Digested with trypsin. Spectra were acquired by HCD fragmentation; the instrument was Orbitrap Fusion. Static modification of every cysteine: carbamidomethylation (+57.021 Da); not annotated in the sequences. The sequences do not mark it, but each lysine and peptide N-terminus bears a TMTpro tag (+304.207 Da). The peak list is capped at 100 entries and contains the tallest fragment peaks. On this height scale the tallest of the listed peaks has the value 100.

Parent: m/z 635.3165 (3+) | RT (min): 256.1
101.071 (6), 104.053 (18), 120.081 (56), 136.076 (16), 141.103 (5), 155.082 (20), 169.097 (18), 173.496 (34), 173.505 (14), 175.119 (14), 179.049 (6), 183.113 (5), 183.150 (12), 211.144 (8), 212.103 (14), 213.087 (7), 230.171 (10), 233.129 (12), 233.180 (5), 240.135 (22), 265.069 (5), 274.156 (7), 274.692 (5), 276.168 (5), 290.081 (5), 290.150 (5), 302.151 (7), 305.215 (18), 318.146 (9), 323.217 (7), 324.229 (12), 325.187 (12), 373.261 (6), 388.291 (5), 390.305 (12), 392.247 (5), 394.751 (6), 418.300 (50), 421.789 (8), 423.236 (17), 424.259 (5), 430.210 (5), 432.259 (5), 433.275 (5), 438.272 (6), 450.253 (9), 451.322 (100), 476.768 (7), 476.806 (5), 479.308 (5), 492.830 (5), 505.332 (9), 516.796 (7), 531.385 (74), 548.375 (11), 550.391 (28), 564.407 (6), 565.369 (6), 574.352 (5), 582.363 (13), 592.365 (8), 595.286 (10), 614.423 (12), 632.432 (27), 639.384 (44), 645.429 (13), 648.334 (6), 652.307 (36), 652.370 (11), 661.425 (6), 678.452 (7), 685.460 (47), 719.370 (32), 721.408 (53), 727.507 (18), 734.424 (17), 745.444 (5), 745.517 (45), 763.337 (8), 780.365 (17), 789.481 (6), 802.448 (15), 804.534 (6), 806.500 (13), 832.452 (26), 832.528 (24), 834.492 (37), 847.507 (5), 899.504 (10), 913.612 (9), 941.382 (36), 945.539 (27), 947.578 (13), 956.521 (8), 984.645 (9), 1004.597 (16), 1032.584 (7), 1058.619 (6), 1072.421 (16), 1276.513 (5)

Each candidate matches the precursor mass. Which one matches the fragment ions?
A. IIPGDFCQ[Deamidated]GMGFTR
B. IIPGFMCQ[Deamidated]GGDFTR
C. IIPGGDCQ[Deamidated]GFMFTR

B
Matches among the b and y ions: 7 for A, 12 for B and 7 for C.

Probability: 0.99
Peak annotations: y1 (175.119), y2 (276.168), y3 (423.236), y5 (595.286), y6 (652.307), y8 (941.382), y9 (1072.421), y11 (1276.513), b1 (418.300), b2 (531.385), b4 (685.460), b5 (832.528), y6-NH3^2+ (318.146), y7-H2O (763.337), a1 (390.305), a5 (804.534), int(PGF) (302.151), Imm-M (104.053), Imm-F (120.081), intact tag (305.215)